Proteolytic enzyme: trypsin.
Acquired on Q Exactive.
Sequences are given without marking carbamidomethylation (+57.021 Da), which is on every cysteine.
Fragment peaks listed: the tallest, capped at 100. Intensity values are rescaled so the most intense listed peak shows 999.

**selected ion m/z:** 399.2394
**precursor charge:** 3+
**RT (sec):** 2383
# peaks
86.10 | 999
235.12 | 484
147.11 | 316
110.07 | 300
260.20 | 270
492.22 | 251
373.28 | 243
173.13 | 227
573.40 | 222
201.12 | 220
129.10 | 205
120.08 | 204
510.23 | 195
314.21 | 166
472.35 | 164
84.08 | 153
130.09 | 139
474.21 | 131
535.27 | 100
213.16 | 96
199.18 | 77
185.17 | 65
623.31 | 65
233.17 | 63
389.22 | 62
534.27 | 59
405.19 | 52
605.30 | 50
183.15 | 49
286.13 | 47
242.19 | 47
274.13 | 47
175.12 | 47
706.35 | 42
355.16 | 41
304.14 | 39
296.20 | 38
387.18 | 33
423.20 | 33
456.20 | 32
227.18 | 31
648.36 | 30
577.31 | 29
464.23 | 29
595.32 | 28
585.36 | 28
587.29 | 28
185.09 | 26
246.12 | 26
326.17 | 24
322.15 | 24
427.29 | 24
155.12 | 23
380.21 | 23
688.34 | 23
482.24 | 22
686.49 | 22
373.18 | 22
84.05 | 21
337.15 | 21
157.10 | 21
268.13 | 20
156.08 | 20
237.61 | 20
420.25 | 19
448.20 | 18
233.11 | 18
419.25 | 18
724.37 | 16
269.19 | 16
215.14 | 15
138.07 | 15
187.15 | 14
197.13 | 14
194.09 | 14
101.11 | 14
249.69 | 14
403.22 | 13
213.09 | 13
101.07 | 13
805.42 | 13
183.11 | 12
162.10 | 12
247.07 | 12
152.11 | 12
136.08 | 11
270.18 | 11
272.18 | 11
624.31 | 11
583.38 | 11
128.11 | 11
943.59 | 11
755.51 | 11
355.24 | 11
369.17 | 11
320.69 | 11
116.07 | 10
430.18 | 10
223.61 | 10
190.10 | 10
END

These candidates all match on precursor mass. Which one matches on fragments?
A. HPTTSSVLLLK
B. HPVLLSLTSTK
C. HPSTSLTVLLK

The answer is HPSTSLTVLLK, option C. The b and y ion matches total 5 for A, 2 for B and 13 for C.

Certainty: 0.99
Identified fragments: imm K-NH3 (84.08), imm L/I (86.10), imm K (101.11), imm H (110.07), y_1-H2O (129.10), y_1-NH3 (130.09), y_1 (147.11), internal-PS-CO (157.10), internal-SL-CO (173.13), internal-SL-H2O (183.11), internal-PS (185.09), internal-VL-CO (185.17), y_3 2+ (187.15), internal-LT-H2O (197.13), internal-LL-CO (199.18), internal-SL (201.12), internal-VL (213.16), internal-LT (215.14), internal-LL (227.18), b_2 (235.12), y_2-H2O (242.19), y_2 (260.20), internal-LTV-H2O (296.20), b_3-H2O (304.14), internal-LTV (314.21), b_3 (322.15), y_3 (373.28), b_8-H2O 2+ (403.22), b_4-H2O (405.19), b_4 (423.20), internal-LTVL (427.29), y_4 (472.35), a_5 (482.24), b_5-H2O (492.22), b_5 (510.23), y_5 (573.40), a_6 (595.32), b_6-H2O (605.30), b_6 (623.31), y_6 (686.49), b_7-H2O (706.35), b_7 (724.37), y_7-H2O (755.51), b_8-H2O (805.42), y_9-H2O (943.59)